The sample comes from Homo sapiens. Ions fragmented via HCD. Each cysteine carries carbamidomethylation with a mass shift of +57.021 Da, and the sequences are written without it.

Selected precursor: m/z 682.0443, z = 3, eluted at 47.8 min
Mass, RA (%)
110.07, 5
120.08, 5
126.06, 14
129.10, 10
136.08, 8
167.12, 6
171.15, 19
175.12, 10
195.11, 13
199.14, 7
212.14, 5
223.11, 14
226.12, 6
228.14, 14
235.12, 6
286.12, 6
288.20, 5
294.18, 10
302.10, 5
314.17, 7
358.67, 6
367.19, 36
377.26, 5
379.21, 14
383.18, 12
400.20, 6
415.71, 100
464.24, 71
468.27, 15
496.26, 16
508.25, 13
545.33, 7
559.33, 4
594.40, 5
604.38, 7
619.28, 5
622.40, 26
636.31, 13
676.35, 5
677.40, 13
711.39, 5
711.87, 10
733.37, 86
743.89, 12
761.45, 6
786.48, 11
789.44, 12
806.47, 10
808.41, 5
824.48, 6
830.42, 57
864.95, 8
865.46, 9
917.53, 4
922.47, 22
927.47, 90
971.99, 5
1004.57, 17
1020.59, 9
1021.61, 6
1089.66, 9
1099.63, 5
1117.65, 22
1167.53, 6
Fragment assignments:
120.08: immonium F
167.12: int. PP-CO
175.12: y1
195.11: int. PP
226.12: int. PQ
286.12: int. PMG
294.18: int. PPV
358.67: y6-NH3++
367.19: y6++
379.21: y3
383.18: int. PPMG
415.71: y7++
464.24: y8++
496.26: int. PPMGL
508.25: y4
559.33: b11++
594.40: a6
604.38: b6-H2O
619.28: y5-NH3
622.40: b6
636.31: y5
711.87: y13++
733.37: y6
830.42: y7
927.47: y8
1004.57: b10
1089.66: a11
1099.63: b11-H2O
1117.65: b11
Match: KSLPPVPPMGLPPPQEFGR
Est. probability: 99%
Mods: none
Elemental formula: C95H150N24O24S
Calculated monoisotopic mass: 2043.0976 Da
Error: +6.6 ppm
Matched intensity: 69%
Bonds covered: 9 of 18
Residues whose order the peaks leave open: K1-V6, P7-G10, F17-G18